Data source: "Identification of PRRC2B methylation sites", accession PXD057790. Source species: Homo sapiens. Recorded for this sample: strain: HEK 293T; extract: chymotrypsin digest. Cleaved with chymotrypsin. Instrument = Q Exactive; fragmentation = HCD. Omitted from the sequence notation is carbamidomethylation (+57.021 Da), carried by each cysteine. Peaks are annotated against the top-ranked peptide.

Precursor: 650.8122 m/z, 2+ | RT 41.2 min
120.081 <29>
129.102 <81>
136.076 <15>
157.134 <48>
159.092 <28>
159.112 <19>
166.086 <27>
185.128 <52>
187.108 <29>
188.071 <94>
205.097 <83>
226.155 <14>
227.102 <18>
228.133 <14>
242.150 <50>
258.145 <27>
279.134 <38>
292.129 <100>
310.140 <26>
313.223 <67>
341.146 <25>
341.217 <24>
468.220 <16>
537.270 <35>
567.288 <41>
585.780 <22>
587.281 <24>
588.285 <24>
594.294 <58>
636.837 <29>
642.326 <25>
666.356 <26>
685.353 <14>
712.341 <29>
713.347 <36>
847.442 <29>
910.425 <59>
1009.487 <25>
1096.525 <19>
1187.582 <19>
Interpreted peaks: 205.097 -> y1 +W; 292.129 -> y2 +S; 468.220 -> b5; 567.288 -> b6 +V; 666.356 -> b7 +V; 910.425 -> b9 +ED; 1009.487 -> b10 +V; 1096.525 -> b11 +S; 159.092 -> immonium W
Candidate: TGHTAVVEDVSW - secure
PTMs: none
Monoisotopic mass: 1299.6095 Da
Matched intensity: 28%
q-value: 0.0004
From protein: Histone-binding protein RBBP4 (RBBP4, Q09028)
Species: Homo sapiens
Measured neutral mass: 1299.610 Da
Order not fixed by the main ion series: T1-A5, E8-D9